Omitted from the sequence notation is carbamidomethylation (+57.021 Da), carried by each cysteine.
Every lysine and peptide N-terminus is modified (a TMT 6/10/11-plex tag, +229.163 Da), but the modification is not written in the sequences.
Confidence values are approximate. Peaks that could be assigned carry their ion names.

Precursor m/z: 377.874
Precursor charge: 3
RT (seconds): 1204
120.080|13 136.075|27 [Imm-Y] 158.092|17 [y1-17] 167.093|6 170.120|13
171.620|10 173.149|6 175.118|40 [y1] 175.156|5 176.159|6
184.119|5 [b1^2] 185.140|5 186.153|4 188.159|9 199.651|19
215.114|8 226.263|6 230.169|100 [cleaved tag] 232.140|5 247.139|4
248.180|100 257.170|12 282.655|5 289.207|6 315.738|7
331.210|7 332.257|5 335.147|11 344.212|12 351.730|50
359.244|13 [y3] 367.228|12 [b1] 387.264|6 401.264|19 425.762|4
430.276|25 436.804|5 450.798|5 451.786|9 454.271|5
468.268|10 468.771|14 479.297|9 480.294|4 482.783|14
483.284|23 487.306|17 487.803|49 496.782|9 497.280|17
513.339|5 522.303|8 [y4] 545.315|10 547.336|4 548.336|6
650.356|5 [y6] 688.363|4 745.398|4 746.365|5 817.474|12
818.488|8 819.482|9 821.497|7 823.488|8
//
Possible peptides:
1) HN(deam)GAYALR: 0.55
2) anything else: 0.45
Precursor neutral mass: 1130.600 Da

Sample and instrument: The sample analysed here came from Homo sapiens. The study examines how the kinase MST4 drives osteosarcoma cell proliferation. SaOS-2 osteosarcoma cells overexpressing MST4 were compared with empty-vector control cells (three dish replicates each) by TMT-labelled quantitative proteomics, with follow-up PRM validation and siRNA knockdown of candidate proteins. Conditions of this sample: strain: SaOS-2; material: osteosarcoma cells; tmt mix: MST4 overexpression and empty vector control, three replicates each. The proteins were cleaved with trypsin. Instrument: Orbitrap Fusion (fragmentation by HCD).